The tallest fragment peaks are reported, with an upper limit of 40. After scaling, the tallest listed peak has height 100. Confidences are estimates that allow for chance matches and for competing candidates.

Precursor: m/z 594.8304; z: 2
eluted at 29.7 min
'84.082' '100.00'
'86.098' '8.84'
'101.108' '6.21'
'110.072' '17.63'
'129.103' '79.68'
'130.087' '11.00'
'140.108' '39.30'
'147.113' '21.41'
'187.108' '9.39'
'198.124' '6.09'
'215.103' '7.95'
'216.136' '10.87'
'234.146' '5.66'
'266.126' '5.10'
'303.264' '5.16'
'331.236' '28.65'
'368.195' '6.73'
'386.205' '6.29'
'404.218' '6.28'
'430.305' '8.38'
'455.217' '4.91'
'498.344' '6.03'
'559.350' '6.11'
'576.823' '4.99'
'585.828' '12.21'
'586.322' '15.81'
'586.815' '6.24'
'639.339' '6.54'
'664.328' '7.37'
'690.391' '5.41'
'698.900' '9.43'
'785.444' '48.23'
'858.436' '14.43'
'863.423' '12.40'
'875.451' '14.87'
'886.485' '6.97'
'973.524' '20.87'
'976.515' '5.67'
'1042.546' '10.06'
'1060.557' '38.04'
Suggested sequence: KSSTPEEVK(prop)K
Est. probability: 0.90
Chemical formula: C51H89N13O19
Calculated mass: 1187.6398 Da
Precursor error: +5.4 ppm
Cleavages seen: 8 of 9
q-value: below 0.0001
From protein: Cofilin-1 (CFL1, P23528)
Position in protein: 22-31
Organism: Homo sapiens
Measured neutral mass: 1187.646 Da
Peak identities: {"immonium K-NH3": 84.082, "y1-H2O+": 129.103, "y6+": 785.444, "y9+": 1060.557, "y2+": 331.236, "y1+": 147.113, "y8+": 973.524, "p-NH3++": 586.322, "p-H2O++": 585.828, "y1-NH3+": 130.087, "b2+": 216.136, "b9+": 1042.546, "y3+": 430.305, "y7+": 886.485, "PEEVK(prop) internal": 639.339, "b4-H2O+": 386.205, "b4+": 404.218, "a1+": 101.108, "y4+": 559.350, "b2-H2O+": 198.124, "PEEV internal": 455.217}

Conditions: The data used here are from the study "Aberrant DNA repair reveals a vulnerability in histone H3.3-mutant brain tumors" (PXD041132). Material from Homo sapiens was analysed. Conditions of this sample: strain: U2OS; material: cells (histone gel bands from total extract). For digestion, trypsin was used. Spectra were acquired by HCD fragmentation; the instrument was Q Exactive HF.